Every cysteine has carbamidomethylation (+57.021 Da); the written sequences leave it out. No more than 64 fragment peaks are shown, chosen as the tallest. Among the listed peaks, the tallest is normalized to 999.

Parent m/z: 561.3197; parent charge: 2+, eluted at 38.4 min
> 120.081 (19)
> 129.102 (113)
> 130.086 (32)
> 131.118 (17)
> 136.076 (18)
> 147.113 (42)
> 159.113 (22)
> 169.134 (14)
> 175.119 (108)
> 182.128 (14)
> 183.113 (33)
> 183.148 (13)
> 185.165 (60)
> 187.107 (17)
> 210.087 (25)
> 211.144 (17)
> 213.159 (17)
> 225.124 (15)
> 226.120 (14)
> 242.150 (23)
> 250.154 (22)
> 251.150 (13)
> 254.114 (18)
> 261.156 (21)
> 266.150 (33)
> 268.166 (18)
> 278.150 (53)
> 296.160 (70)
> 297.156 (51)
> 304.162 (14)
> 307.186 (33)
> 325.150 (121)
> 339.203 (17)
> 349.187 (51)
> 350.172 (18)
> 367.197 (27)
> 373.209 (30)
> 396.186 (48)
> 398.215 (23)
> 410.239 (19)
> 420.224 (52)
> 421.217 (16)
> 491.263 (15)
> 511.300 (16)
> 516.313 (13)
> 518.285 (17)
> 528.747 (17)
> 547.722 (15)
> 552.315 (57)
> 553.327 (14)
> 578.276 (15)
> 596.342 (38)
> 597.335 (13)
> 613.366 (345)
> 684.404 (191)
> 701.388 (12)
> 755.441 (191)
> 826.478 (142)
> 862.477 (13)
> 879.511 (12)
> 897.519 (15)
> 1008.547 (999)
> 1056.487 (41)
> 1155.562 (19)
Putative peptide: LQ[Ammonia-loss]AAAAPLVER
Probability correct: 0.70
Not ruled out: none of these [0.30]
Peak labels: y1 175.119 | y2 304.162 | y4 516.313 | y5 613.366 | y5++ 307.186 | y6 684.404 | y7 755.441 | y8 826.478 | y9 897.519 | y10 1008.547 | b2 225.124 | b3 296.160 | b4 367.197 | y5-NH3 596.342 | y9-H2O 879.511 | b3-H2O 278.150 | b4-H2O 349.187 | b4-NH3 350.172 | b5-H2O 420.224 | b6-H2O 491.263 | a3 268.166 | a4 339.203 | precursor-H2O++ 552.315 | int PL-CO 183.148 | int LV-CO 185.165 | int PL 211.144 | int LV 213.159 | int Q[Ammonia-loss]AA 254.114 | int Q[Ammonia-loss]AAA 325.150

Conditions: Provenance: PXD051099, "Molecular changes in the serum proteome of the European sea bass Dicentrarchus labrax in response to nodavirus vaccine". The sample under study is from Dicentrarchus labrax. Recorded for this sample: material: blood serum. The digest was prepared with trypsin. Acquisition was done on Orbitrap Exploris 480.